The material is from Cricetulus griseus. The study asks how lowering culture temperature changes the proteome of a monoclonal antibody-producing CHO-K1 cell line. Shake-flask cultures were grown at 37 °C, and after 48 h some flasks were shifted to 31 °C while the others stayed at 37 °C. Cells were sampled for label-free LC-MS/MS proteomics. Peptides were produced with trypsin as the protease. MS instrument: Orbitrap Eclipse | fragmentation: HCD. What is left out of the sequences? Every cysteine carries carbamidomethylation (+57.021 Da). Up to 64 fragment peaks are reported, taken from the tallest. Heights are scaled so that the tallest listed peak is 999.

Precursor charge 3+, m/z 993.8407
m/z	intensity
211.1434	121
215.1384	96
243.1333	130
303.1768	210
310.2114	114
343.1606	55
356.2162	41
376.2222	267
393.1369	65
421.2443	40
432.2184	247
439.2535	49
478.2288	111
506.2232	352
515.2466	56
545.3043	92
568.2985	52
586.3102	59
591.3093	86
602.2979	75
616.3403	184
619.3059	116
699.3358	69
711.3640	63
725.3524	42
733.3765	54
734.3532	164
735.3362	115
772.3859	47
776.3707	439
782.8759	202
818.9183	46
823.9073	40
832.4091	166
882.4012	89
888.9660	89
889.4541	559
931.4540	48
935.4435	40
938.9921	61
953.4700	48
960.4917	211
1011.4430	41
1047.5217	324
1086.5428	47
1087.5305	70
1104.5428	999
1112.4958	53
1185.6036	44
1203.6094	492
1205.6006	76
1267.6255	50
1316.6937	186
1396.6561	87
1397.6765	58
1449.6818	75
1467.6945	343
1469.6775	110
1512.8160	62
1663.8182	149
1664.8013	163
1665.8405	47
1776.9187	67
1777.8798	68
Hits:
  ELLTEFGYKGEEAPVIVGSALCALEQR [0.99]
PTMs: only the fixed ones; Elemental formula: C132H211N33O43S; Precursor error: -1.9 ppm; Intensity explained: 72%; Cleavages seen: 20 of 26; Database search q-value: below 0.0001; Observed mass: 2978.500 Da; Order not shown by the fragments: E1-L2, T4-E5, G7-Y8, K9-E11, Q26-R27
Labelled peaks:
ion	m/z
a2	215.1384
b2	243.1333
y2	303.1768
int PVI	310.2114
b3	356.2162
y3	432.2184
b4-18	439.2535
int YKGE	478.2288
y4	545.3043
b5-18	568.2985
b5	586.3102
y5	616.3403
b13-18^2	725.3524
b6	733.3765
b13^2	734.3532
b7-18	772.3859
y6	776.3707
b14^2	782.8759
b15-17^2	823.9073
b15^2	832.4091
y7	889.4541
b8-18	935.4435
b8	953.4700
y8	960.4917
y9	1047.5217
y10-18	1086.5428
y10-17	1087.5305
y10	1104.5428
y11-18	1185.6036
y11	1203.6094
b11	1267.6255
y12	1316.6937
b12	1396.6561
b13-18	1449.6818
b13	1467.6945
y14	1512.8160
b15	1663.8182
b16	1776.9187